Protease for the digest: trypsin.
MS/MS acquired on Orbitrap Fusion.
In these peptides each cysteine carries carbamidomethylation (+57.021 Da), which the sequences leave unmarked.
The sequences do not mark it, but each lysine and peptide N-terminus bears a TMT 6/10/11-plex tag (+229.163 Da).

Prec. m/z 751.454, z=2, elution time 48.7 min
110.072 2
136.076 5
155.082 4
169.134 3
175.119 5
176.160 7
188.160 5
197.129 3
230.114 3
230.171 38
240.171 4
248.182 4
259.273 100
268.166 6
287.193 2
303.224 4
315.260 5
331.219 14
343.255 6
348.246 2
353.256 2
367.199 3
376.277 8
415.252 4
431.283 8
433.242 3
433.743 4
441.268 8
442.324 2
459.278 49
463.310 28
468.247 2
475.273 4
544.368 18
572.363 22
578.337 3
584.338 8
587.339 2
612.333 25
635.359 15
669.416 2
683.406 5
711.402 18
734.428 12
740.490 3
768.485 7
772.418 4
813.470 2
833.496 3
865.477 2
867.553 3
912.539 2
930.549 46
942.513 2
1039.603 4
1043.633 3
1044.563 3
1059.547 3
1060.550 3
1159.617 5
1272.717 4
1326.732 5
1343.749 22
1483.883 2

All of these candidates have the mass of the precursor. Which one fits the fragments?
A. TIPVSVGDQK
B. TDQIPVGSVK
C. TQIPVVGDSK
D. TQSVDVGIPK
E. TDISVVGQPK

C, namely TQIPVVGDSK. A count of matched b and y ions gives 2 for A, 2 for B, 15 for C, 4 for D and 2 for E.

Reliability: confident
Ion assignments: 169.134 (int. PV-CO) | 197.129 (int. PV) | 230.171 (intact tag) | 303.224 (a1) | 331.219 (b1) | 376.277 (y1) | 431.283 (a2) | 441.268 (b2-H2O) | 459.278 (b2) | 463.310 (y2) | 468.247 (int. PVVGD) | 544.368 (a3) | 572.363 (b3) | 578.337 (y3) | 635.359 (y4) | 669.416 (b4) | 734.428 (y5) | 740.490 (a5) | 768.485 (b5) | 833.496 (y6) | 867.553 (b6) | 912.539 (y7-H2O) | 930.549 (y7) | 1039.603 (b8) | 1043.633 (y8)